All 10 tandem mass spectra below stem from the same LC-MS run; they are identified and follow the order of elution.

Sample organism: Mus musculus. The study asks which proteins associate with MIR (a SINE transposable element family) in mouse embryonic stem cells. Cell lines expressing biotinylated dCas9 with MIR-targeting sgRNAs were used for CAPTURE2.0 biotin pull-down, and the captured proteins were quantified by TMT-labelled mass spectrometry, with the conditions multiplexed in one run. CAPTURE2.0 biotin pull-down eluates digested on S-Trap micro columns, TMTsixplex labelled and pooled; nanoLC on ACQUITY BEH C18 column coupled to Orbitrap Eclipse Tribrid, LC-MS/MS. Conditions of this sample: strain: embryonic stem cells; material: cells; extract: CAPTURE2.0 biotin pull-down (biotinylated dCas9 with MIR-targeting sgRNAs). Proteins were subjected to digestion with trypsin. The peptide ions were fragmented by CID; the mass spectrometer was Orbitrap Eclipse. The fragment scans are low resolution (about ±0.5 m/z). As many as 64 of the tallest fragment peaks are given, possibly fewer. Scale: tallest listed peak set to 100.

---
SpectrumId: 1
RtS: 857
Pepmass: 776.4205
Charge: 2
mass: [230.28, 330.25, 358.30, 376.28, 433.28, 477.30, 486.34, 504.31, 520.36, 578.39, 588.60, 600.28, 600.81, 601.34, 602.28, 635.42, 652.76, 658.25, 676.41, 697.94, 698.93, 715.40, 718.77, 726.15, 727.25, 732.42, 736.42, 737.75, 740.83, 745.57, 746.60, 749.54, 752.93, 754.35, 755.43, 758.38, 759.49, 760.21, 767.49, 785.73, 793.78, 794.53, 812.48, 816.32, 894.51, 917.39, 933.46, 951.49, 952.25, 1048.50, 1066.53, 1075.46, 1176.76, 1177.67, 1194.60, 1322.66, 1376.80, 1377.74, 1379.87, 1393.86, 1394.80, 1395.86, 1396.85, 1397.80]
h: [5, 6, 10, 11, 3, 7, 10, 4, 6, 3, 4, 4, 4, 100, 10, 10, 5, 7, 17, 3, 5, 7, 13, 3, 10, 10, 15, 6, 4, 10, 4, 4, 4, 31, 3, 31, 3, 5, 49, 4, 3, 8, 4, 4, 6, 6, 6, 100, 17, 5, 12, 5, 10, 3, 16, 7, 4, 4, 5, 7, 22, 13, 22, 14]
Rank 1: [+229.1629]-QQDGGTTGTTK[+229.1629]
Probability correct: 99%
Molecular formula: C58[13C]8H112N16[15N]2O24
Error: -2.7 ppm
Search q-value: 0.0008
Protein match: Set1/Ash2 histone methyltransferase complex subunit ASH2 (Ash2l, Q91X20)
Stretches of unproven order: none
Fragment assignments:
601.34	b3
951.49	y8
767.49	p-H2O²⁺
1194.60	y10
736.42	y5
1066.53	y9
376.28	y1
1176.76	b10 or y10-H2O
486.34	b2
602.28	b3 iso1
358.30	b1 or y1-H2O
635.42	y4
477.30	y2
715.40	b5
658.25	b4
933.46	y8-H2O
894.51	y7
917.39	b7
330.25	a1
1075.46	b9
1048.50	y9-H2O
816.32	b6
578.39	y3

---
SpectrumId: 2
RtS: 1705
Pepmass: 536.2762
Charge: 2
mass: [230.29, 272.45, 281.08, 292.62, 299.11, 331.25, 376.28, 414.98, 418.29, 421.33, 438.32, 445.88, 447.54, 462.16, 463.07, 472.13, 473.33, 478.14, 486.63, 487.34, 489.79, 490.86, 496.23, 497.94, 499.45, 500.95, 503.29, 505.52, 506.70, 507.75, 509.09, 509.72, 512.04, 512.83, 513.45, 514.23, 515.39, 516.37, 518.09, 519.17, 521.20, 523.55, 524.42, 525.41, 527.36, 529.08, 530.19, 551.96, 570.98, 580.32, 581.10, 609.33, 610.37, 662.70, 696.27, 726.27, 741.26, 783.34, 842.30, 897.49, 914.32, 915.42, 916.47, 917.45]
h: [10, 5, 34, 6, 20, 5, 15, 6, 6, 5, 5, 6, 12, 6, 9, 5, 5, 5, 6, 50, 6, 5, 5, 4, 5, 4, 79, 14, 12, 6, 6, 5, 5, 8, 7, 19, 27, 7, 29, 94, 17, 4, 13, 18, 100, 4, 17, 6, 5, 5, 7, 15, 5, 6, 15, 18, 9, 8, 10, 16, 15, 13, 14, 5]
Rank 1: [+229.1629]-TMFSSNR
Probability correct: 99%
Molecular formula: C42[13C]4H75N12[15N]O14S
Error: -0.3 ppm
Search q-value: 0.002
Stretches of unproven order: none
Fragment assignments:
527.36	p-H2O²⁺
897.49	b6
696.27	b4
609.33	b3
376.28	y3
463.07	y4
741.26	y6
783.34	b5
462.16	b2
331.25	b1

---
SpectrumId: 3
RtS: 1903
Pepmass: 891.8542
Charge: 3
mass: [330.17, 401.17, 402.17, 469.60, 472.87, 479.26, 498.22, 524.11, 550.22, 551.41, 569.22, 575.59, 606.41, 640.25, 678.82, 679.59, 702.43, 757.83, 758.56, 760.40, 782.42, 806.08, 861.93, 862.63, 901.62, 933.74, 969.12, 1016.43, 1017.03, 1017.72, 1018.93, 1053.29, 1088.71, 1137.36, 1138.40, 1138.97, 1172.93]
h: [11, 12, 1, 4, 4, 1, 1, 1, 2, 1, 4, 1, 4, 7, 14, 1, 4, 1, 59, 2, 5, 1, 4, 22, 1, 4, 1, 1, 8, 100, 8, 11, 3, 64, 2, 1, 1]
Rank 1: [+42.0106]-SEAAPAAPAAAPPAEK[+229.1629]APAK[+229.1629]K[+229.1629]
Probability correct: 90%
Molecular formula: C112[13C]12H204N27[15N]3O34
Error: -2.3 ppm
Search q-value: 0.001
Protein match: Histone H1.2 (H1-2, P15864)
Stretches of unproven order: S1-A3, P8-A9, P12-K21
Fragment assignments:
1017.72	y14²⁺
1137.36	y17²⁺
758.56	y17³⁺
862.63	y10²⁺
678.82	y14³⁺
401.17	b4
330.17	b3
1053.29	y15²⁺
640.25	b7
782.42	y18³⁺
702.43	y15³⁺
933.74	y12²⁺
569.22	b6
1088.71	y16²⁺
402.17	b4 iso1

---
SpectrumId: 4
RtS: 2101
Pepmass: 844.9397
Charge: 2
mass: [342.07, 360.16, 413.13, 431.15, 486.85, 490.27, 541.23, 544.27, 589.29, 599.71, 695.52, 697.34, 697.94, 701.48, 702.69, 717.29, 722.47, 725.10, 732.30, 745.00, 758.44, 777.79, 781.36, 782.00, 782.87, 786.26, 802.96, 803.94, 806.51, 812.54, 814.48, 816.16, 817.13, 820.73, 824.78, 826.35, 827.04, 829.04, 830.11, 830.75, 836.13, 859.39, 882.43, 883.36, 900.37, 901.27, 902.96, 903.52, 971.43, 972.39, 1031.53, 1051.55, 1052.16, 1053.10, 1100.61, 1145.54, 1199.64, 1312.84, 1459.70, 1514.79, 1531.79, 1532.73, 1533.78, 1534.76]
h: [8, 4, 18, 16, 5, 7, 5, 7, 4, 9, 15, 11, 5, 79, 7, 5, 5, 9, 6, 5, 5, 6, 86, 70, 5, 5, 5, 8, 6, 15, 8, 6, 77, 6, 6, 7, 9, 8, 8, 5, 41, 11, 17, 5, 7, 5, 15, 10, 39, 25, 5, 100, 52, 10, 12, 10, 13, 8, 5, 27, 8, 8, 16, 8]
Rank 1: [+229.1629]-ANENSNIQVLSDR
Probability correct: 90%
Molecular formula: C66[13C]4H118N21[15N]O26
Error: -2.6 ppm
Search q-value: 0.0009
Protein match: Pre-mRNA 3'-end-processing factor FIP1 (Fip1l1, Q9D824)
Stretches of unproven order: A1-E3, S5-N6, I7-Q8, S11-D12
Fragment assignments:
836.13	p-H2O²⁺
1514.79	b12
812.54	y7-H2O
1199.64	b9
1100.61	b8
859.39	b6
1145.54	y10
1312.84	b10
490.27	y4
544.27	b3
1031.53	y9
589.29	y5
360.16	y3-NH3

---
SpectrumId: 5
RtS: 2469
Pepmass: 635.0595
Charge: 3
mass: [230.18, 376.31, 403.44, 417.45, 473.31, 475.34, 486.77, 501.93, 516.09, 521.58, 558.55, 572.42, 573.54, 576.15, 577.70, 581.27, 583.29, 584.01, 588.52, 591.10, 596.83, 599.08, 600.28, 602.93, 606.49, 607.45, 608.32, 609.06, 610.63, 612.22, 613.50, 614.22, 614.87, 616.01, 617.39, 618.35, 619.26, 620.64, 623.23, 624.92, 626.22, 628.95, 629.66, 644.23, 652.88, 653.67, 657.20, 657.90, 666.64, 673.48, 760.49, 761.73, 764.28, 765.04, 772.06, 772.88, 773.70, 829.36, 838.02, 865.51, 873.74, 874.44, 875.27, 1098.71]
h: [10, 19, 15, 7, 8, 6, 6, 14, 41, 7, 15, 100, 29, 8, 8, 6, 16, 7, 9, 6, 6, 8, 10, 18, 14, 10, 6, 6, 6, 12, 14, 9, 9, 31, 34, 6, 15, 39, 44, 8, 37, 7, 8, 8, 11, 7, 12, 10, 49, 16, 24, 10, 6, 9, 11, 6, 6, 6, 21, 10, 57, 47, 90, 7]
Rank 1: [+229.1629]-MSK[+229.1629]PGAISTPVK[+229.1629]
Probability correct: 99%
Molecular formula: C77[13C]12H154N17[15N]3O22S
Error: -0.7 ppm
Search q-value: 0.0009
Protein match: Tight junction protein 1 (Tjp1, P39447)
Stretches of unproven order: S2-K3, P4-A6
Fragment assignments:
572.42	y3
873.74	y6
666.64	b9²⁺
516.09	b6²⁺
616.01	b8²⁺
573.54	y3 iso1
760.49	y5
376.31	y1
673.48	y4
403.44	b3²⁺
772.06	y11²⁺
1098.71	y9
475.34	y2

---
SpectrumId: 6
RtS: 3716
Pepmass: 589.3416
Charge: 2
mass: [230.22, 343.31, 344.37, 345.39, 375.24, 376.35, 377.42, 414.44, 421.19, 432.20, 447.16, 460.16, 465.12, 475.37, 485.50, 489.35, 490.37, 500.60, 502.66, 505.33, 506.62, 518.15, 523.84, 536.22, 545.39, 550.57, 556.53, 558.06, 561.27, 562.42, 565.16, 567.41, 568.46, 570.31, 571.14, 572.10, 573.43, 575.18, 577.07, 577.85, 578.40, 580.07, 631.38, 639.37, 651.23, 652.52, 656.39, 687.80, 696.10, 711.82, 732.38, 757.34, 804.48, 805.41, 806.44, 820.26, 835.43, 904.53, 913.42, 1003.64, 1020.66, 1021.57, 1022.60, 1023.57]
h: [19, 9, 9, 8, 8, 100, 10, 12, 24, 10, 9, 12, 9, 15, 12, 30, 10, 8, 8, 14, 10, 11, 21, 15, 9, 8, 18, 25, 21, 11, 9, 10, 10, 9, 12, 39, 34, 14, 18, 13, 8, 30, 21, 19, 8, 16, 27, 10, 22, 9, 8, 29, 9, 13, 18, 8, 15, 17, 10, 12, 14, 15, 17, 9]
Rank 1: [+229.1629]-LAVEDFVR
Probability correct: 90%
Molecular formula: C51[13C]4H89N12[15N]O15
Error: -1.6 ppm
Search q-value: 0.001
Protein match: Nucleolar MIF4G domain-containing protein 1 (Nom1, Q3UFM5)
Stretches of unproven order: A2-E4, V7-R8
Fragment assignments:
757.34	b5
421.19	y3
904.53	b6
835.43	y7
536.22	y4
343.31	b1

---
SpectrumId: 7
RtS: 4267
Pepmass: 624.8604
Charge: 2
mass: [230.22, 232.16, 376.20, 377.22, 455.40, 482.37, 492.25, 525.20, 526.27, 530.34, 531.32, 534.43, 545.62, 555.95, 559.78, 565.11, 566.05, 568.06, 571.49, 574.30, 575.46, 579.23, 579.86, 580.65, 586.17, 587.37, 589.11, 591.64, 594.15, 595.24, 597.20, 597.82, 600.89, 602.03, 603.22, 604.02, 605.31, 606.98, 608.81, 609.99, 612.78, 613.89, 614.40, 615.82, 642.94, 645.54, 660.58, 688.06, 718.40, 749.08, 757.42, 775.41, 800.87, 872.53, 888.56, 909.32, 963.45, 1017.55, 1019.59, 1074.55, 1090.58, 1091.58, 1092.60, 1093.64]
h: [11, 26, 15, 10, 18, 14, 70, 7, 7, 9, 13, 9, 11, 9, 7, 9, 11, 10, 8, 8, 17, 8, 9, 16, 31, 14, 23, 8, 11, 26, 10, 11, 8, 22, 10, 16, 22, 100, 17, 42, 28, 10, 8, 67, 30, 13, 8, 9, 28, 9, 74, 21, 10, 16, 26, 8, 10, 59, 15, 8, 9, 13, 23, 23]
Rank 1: [+229.1629]-FDLIGLEGR
Probability correct: 99%
Molecular formula: C54[13C]4H94N13[15N]O16
Error: -1.1 ppm
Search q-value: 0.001
Stretches of unproven order: none
Fragment assignments:
757.42	y7
492.25	b2
615.82	p-H2O²⁺
1017.55	b7
718.40	b4
232.16	y2
888.56	b6
605.31	b3
775.41	b5
872.53	y8
531.32	y5
377.22	b1
1074.55	b8

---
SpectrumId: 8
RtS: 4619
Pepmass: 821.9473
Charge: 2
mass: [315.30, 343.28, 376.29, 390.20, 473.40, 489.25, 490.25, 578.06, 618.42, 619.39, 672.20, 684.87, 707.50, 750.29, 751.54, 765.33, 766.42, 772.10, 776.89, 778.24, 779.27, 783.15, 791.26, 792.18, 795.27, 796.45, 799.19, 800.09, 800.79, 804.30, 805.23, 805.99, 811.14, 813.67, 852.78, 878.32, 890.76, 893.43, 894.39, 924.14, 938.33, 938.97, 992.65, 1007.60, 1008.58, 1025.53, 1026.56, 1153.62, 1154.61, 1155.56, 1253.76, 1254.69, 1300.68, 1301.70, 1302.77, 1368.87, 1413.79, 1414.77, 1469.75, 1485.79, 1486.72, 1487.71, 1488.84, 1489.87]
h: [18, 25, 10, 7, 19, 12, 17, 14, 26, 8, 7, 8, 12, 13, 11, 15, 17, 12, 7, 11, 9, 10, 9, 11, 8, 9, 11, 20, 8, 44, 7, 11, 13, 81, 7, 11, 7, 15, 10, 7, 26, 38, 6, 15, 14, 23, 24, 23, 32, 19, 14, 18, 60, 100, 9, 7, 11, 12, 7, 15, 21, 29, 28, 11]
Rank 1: [+229.1629]-IFQFQNFVNTR
Probability correct: 99%
Molecular formula: C74[13C]4H116N19[15N]O19
Error: -1.8 ppm
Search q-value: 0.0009
Protein match: Pre-rRNA-processing protein TSR1 homolog (Tsr1, Q5SWD9)
Stretches of unproven order: N9-R11
Fragment assignments:
1300.68	y10
1154.61	b7
618.42	b3
343.28	b1
1025.53	y8
1153.62	y9
1155.56	b7 iso1
315.30	a1
490.25	b2
765.33	b4
893.43	b5
1007.60	b6
1253.76	b8
750.29	y6
489.25	y4
878.32	y7
894.39	b5 iso1
390.20	y3

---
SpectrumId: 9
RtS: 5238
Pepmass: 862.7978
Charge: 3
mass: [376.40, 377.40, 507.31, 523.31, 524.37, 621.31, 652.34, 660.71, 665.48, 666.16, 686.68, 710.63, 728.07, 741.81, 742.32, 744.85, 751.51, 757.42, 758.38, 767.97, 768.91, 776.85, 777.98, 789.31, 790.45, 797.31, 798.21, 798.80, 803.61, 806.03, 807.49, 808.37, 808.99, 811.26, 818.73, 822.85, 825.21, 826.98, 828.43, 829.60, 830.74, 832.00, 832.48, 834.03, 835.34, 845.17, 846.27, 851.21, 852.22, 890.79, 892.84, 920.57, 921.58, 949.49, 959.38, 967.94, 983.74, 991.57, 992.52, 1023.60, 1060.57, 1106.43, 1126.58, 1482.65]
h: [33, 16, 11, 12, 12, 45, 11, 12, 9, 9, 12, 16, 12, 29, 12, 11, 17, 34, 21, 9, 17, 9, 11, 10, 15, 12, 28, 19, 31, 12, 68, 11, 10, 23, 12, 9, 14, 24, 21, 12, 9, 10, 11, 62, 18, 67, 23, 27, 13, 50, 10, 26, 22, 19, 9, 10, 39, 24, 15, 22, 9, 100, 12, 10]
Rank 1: [+229.1629]-TNQLAVGFSDGYLALWNMK[+229.1629]
Probability correct: 99%
Molecular formula: C113[13C]8H186N26[15N]2O32S
Error: -0.1 ppm
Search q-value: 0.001
Protein match: Protein ELYS (Ahctf1, Q8CJF7)
Stretches of unproven order: T1-A5, V6-F8, S9-G11
Fragment assignments:
1106.43	b18²⁺
807.49	y4
834.03	b14²⁺
890.79	b15²⁺
621.31	y3
983.74	b16²⁺
757.42	b5
376.40	y1
741.81	b12²⁺
920.57	y5
991.57	y6
758.38	b5 iso1
992.52	y6 iso1
790.45	y4-NH3
660.71	b11²⁺
507.31	y2
808.37	y4 iso1
1482.65	b12
1060.57	b8

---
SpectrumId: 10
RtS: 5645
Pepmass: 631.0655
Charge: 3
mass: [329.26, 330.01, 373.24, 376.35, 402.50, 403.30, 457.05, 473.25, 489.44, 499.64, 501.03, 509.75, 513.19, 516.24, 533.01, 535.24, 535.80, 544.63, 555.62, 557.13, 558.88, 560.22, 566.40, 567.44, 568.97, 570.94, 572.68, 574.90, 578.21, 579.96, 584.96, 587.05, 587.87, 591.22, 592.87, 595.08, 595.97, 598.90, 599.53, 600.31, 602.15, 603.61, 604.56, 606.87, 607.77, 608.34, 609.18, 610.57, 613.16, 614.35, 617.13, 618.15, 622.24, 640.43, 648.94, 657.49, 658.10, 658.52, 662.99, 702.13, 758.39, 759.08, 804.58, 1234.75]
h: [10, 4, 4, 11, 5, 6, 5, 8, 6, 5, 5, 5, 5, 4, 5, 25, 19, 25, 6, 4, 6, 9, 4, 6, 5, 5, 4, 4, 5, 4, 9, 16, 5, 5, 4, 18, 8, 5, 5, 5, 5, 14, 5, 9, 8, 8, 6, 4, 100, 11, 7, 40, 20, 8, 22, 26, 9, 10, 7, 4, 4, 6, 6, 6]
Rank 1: [+229.1629]-FLAQILTAFPALK[+229.1629]
Probability correct: 90%
Molecular formula: C87[13C]8H153N17[15N]2O20
Error: -0.1 ppm
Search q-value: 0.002
Protein match: Gem (Nuclear organelle) associated protein 4 (Gemin4, Q6P6L6)
Stretches of unproven order: F1-Q4, I5-A8
Fragment assignments:
618.15	b9²⁺
657.49	y4
544.63	b8²⁺
376.35	y1
329.26	y4²⁺
560.22	y3
640.43	y4-NH3
1234.75	b9
489.44	y2
804.58	y5
602.15	y9²⁺